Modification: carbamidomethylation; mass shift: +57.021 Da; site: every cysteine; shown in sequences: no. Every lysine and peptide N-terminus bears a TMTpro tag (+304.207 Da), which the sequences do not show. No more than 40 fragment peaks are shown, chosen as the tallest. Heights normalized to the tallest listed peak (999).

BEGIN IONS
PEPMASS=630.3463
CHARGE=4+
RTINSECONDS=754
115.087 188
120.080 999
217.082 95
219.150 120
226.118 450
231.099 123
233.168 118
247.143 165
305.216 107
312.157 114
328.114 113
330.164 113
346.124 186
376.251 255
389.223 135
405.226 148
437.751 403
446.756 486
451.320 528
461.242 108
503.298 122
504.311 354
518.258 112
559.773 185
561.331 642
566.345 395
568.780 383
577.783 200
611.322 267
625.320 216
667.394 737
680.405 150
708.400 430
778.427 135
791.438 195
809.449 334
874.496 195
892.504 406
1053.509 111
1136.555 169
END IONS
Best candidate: AQGFTEDTIVFLPQTDK [0.99]
Modified residues: only the fixed ones
Intensity explained: 82%
Backbone bonds with an ion: 11 of 16
Species: Homo sapiens
Precursor neutral mass: 2517.356 Da
Fragment ions: imm(F) 120.080, DT internal 217.082, VF-CO internal 219.150, PQ internal 226.118, TE internal 231.099, VF internal 247.143, cleaved tag 305.216, DTI-H2O internal 312.157, TED-H2O internal 328.114, DTI internal 330.164, TED internal 346.124, b1+ 376.251, y4-H2O++ 389.223, y5-H2O++ 437.751, y5++ 446.756, y1+ 451.320, y6++ 503.298, b2+ 504.311, b3+ 561.331, y2+ 566.345, y3+ 667.394, a4+ 680.405, b4+ 708.400, y4-NH3+ 778.427, b5-H2O+ 791.438, b5+ 809.449, y5-H2O+ 874.496, y5+ 892.504, b7+ 1053.509, b8-H2O+ 1136.555

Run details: The biological source of the sample is Homo sapiens. Conditions of this sample: run type: fraction series; material: spinal cord tissue; extract: high-pH reversed-phase peptide fraction; fraction: 86. The digest was prepared with trypsin. MS/MS on Orbitrap Astral, fragmentation by HCD.